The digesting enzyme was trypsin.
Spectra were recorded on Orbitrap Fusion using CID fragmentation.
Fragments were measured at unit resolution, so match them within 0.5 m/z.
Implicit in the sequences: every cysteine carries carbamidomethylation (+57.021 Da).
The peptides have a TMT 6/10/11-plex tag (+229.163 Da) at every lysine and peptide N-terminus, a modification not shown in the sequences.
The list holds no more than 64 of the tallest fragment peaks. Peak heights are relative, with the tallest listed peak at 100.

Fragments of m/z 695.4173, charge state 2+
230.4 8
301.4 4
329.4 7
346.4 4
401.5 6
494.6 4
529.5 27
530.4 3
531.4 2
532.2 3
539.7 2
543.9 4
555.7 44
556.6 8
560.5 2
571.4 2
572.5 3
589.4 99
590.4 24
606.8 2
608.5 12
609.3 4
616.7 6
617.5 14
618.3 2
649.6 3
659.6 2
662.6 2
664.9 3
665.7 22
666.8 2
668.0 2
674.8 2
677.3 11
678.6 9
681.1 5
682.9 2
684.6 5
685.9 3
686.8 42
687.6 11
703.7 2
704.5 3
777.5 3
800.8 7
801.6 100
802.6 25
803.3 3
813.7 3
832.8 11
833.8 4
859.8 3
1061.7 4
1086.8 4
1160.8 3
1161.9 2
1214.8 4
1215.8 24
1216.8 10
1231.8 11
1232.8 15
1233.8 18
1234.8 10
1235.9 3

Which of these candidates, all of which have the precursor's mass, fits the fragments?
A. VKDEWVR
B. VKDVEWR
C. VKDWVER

C, peptide VKDWVER. b and y ions with a match: 9 for A, 9 for B and 12 for C.

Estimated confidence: highly likely, 95%
Peaks accounted for:
589.4 y4+
704.5 y5+
1061.7 y6+
329.4 b1+
801.6 b3+
1086.8 b5+
1215.8 b6+
608.5 b6++
571.4 y4-H2O+
301.4 a1+
686.8 precursor-H2O++
590.4 y4+ isotope
802.6 b3+ isotope
1216.8 b6+ isotope